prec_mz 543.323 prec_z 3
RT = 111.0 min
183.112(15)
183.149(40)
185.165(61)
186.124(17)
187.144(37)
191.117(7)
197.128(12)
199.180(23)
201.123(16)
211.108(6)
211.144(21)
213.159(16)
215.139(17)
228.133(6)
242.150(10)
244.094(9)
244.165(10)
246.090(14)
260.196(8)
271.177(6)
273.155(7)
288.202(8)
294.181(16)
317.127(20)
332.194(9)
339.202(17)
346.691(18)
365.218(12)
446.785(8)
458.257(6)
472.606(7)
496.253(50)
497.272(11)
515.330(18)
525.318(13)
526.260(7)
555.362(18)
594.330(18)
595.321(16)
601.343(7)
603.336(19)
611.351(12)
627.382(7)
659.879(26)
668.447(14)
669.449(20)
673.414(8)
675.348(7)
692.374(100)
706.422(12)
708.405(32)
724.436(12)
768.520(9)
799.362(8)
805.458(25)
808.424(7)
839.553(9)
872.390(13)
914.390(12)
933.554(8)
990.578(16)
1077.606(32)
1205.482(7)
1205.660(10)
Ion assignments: 496.25 -> y4 | 595.32 -> y5 | 692.37 -> y6 | 346.69 -> y6++ | 805.46 -> y7 | 933.55 -> y8 | 990.58 -> y9 | 1077.61 -> y10 | 1205.66 -> y11 | 603.34 -> y11++ | 659.88 -> y12++ | 708.41 -> y13++ | 472.61 -> y13+++ | 213.16 -> b2 | 675.35 -> y6-NH3 | 594.33 -> y11-H2O++ | 185.17 -> a2 | 183.11 -> internal-VT-H2O | 183.15 -> internal-PL-CO | 186.12 -> internal-GK | 197.13 -> internal-VP | 201.12 -> internal-VT | 211.14 -> internal-PL | 242.15 -> internal-LQ | 273.16 -> internal-SGK | 339.20 -> internal-PLQ | 611.35 -> internal-PLQSGK
Suggested sequence: LVPLQSGKLPVTGYR, very strong
Modifications: none | Chemical formula: C75H126N20O20 | Intensity explained: 59% | Backbone bonds with an ion: 10 of 14 | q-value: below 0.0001 | Order not fixed by the main ion series: L1-V2, T12-R15

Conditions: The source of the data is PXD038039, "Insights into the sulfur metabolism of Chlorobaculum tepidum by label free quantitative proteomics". Sample from Chlorobaculum tepidum TLS. The sample: material: whole cell lysate; time: 40 hours post incubation. Proteolysis: trypsin. The method of fragmentation was HCD.